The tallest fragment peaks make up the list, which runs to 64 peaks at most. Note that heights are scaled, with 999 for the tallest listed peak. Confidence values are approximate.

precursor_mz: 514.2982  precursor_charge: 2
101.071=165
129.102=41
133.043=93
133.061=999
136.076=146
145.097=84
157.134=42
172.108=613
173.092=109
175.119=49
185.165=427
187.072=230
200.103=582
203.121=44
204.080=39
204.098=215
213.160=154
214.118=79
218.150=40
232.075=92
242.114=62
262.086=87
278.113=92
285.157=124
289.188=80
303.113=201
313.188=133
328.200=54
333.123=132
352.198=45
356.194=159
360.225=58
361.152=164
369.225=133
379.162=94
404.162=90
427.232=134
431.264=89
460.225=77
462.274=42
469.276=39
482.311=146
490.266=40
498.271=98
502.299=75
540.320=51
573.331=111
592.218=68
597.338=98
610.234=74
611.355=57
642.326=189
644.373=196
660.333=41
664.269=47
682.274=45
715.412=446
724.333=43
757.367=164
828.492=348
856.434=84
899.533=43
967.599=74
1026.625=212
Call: [Carbamidomethyl]-AAIAAAAAAAAK
Match confidence: very likely
Modifications: carbamidomethylation on the N-terminus; Formula: C44H78N14O14; Calculated monoisotopic mass: 1026.5822 Da; Precursor error: -0.3 ppm; Explained intensity: 37%; Cleavages seen: 10 of 11; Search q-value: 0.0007; Taxon: Mus musculus; Precursor neutral mass: 1026.582 Da; Residues the ladder does not order: A11-K12
Fragment annotation: 172.108 -> a2, 200.103 -> b2, 715.412 -> y9, 828.492 -> y10, 644.373 -> y8, 101.071 -> a1, 313.188 -> b3, 285.157 -> internal AAAA, 573.331 -> y7, 597.338 -> b7, 431.264 -> y5, 289.188 -> y3, 214.118 -> internal AAA, 502.299 -> y6, 360.225 -> y4, 899.533 -> y11, 129.102 -> y1-H2O, 218.150 -> y2

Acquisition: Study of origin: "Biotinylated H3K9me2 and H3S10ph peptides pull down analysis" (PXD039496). The origin of the sample is Mus musculus. Mouse spermatogonial stem cells were differentiated in vitro for 48 h by co-culture with testicular somatic cells, and lysates were used for pull-down with biotinylated histone H3 peptides. Unmodified H3, H3K9me2 and H3S10ph peptide baits (three replicates each) were compared to identify modification-specific binding proteins. The sample: strain: EGFP-SSC cell line; material: spermatogonial stem cell lysate; time: 48 h differentiation co-culture; extract: biotin-streptavidin peptide pull-down, on-bead digest. Digest: trypsin. Instrument | Orbitrap Fusion Lumos. Note that fragments of known charge are reported as if singly charged.